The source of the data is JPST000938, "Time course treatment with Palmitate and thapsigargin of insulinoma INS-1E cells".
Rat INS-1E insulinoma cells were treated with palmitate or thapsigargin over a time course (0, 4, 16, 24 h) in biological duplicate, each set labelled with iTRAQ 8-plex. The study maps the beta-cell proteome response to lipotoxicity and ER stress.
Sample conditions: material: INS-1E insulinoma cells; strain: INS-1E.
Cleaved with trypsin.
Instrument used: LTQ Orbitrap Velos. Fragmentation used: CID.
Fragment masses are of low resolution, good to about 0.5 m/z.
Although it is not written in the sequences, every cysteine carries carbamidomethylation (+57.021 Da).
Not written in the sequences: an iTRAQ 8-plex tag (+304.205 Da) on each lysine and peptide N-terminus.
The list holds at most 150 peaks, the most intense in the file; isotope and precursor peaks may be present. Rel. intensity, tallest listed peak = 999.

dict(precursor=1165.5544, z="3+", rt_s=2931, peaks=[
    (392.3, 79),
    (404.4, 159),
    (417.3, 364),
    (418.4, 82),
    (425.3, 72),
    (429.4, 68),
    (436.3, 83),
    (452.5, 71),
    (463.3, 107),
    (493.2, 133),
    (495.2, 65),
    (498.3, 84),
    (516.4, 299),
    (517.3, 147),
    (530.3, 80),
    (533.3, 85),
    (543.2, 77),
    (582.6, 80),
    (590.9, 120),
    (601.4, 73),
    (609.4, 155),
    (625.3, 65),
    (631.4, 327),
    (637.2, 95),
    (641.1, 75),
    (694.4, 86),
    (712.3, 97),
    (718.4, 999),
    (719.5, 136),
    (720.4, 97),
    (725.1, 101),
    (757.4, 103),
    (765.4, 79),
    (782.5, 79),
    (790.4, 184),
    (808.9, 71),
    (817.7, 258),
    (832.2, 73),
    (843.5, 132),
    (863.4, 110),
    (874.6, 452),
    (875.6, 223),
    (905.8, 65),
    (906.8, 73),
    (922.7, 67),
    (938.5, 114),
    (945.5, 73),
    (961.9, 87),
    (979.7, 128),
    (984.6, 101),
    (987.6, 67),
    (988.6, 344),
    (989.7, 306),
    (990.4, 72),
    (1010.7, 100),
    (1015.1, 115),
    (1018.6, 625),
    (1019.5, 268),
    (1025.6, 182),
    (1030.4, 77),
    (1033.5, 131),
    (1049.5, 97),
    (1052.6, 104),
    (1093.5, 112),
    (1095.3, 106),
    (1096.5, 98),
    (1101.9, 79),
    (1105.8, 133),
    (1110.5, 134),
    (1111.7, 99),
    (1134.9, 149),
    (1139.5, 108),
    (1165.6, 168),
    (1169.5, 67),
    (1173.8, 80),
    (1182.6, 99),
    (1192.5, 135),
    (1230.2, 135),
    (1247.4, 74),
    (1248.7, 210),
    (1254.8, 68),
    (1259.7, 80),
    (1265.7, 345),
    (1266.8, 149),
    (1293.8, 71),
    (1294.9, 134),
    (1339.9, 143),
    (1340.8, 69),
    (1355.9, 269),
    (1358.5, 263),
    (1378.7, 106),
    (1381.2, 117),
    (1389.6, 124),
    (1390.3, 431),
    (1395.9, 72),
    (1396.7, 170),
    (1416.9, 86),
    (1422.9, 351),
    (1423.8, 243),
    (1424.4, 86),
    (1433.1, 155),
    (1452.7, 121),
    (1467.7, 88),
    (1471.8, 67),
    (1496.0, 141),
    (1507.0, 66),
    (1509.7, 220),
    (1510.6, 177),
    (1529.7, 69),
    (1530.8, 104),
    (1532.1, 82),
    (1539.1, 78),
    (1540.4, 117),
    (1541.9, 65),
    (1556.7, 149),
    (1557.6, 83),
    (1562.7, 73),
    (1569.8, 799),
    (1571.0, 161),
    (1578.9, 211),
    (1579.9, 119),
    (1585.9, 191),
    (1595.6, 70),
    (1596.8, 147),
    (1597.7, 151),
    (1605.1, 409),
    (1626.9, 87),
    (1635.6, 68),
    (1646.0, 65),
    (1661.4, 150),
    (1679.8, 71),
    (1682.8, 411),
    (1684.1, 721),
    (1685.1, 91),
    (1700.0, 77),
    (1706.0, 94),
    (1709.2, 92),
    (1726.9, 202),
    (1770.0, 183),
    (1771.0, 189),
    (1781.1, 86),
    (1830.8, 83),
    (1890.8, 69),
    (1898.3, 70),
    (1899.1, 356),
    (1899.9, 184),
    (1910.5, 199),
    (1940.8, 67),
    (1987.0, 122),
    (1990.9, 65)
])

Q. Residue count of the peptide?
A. A total of 28 residues.

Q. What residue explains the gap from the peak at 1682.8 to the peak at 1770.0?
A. Gap 87.2: serine (S), residue mass 87.0.

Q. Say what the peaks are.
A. 417.3 is y3 +ELR, 516.4 is y4 +V, 631.4 is y5 +D, 718.4 is y6 +S, 874.6 is y8 +GV, 988.6 is y9 +N, 1265.7 is y11 +NY, 1509.7 is y13 +DE, 1596.8 is y14 +S, 863.4 is y15²⁺ +E, 906.8 is y16²⁺ +S, 1396.7 is y24²⁺, 404.4 is b1 +V, 1018.6 is b7, 1293.8 is b9 +M(+15.99)Q, 1422.9 is b10 +E, 1569.8 is b11 +F, 1682.8 is b12 +L, 1770.0 is b13 +S, 1899.1 is b14 +E, 1339.9 is b21²⁺, 984.6 is b15-H2O²⁺, 1530.8 is b25-H2O²⁺, 1541.9 is a11, 418.4 is y3 isotope, 719.5 is y6 isotope, 875.6 is y8 isotope, 1019.5 is b7 isotope, 1266.8 is y11 isotope, 1423.8 is b10 isotope, 1510.6 is y13 isotope, 1571.0 is b11 isotope, 1597.7 is y14 isotope, 1771.0 is b13 isotope, 1899.9 is b14 isotope

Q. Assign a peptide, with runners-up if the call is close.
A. VIGESDIM(+15.99)QEFLSESDENYNGVSDVELR, very high

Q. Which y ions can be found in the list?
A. y3, y4, y5, y6, y8, y9, y11, y13, y14, y15, y16 and y24.

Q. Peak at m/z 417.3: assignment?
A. m/z 417.3 is y3: the last 3 residues (ELR), charge 1+.

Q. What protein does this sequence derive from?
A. Sorting nexin-27 (Snx27, Q8K4V4, Rattus norvegicus), residues 249 to 276.

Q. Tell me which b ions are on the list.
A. b1, b7, b9, b10, b11, b12, b13, b14 and b21.